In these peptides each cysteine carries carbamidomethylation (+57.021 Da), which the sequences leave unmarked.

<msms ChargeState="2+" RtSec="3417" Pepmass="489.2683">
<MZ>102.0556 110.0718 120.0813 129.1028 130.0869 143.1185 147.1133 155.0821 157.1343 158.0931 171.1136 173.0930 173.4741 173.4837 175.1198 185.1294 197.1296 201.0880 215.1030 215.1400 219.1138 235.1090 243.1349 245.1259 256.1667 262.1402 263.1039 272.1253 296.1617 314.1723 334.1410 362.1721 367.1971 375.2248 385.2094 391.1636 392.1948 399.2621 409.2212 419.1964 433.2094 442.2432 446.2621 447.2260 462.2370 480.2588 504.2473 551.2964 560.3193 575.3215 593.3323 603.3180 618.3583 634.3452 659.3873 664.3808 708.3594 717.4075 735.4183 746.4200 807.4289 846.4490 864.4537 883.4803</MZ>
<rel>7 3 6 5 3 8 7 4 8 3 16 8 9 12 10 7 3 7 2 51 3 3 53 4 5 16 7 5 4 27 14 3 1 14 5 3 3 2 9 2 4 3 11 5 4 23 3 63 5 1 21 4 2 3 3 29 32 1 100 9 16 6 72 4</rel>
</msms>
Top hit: LGVDFAIDK
Estimated confidence: 0.99
Modifications: none
Calculated monoisotopic mass: 976.5229 Da
Bonds covered: 8 of 8
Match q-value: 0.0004
From protein: High-affinity branched chain amino acid ABC transporter, periplasmic branched chain amino acid-binding protein (DVU_0547, Q72EN0)
Observed mass: 976.522 Da
Order not fixed by the main ion series: none
Fragment ions: 120.0813 (immonium F) | 129.1028 (y1-18) | 130.0869 (y1-17) | 143.1185 (a2) | 147.1133 (y1) | 171.1136 (b2) | 262.1402 (y2) | 272.1253 (int. GVD) | 334.1410 (int. DFA) | 362.1721 (int. VDF) | 367.1971 (b4-18) | 375.2248 (y3) | 385.2094 (b4) | 419.1964 (int. GVDF) | 433.2094 (int. VDFA) | 446.2621 (y4) | 447.2260 (int. DFAI) | 575.3215 (y5-18) | 593.3323 (y5) | 603.3180 (b6) | 708.3594 (y6) | 807.4289 (y7) | 864.4537 (y8)
Another precursor seems to contribute: LEALAAFSR, 2+, precursor 489.27. Ions: 175.1198 (y1) | 243.1349 (b2) | 314.1723 (b3) | 409.2212 (y3) | 480.2588 (y4) | 551.2964 (y5) | 664.3808 (y6) | 735.4183 (y7)

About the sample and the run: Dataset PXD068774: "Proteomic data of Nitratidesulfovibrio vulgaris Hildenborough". Sample source (organism): Nitratidesulfovibrio vulgaris str. Hildenborough. The digestion used trypsin. Instrument and fragmentation method: Orbitrap Fusion, HCD.